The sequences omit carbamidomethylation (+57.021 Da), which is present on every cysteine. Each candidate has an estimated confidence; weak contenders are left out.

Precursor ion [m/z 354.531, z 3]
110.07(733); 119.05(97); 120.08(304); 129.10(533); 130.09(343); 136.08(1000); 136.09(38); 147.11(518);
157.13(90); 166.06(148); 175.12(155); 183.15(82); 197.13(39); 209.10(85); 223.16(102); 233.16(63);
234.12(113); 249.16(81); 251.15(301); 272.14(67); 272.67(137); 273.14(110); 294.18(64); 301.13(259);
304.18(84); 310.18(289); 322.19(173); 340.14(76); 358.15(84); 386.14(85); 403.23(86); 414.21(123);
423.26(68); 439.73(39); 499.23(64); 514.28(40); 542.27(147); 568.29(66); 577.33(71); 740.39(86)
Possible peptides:
#1 ALHYGPLYK, 0.99
Molecular formula: C52H76N12O12 | Theoretical neutral mass: 1060.5706 Da | Cleavages seen: 6 of 8 | Taxon: Neurospora crassa | Neutral mass: 1060.571 Da
Fragment annotation: Imm-Y (136.08), Imm-H (110.07), y1-H2O (129.10), y1 (147.11), y1-NH3 (130.09), LH internal (251.15), y2 (310.18), HY internal (301.13), b3 (322.19), b5 (542.27), LHY internal (414.21), b4-H2O^2+ (234.12), HY-CO internal (273.14), LH-CO internal (223.16), a2 (157.13), y6 (740.39), b3-H2O (304.18), HYG internal (358.15), y5 (577.33), y3 (423.26), a5 (514.28)

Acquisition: Species: Neurospora crassa. For digestion, trypsin was used. MS/MS acquired on Q Exactive.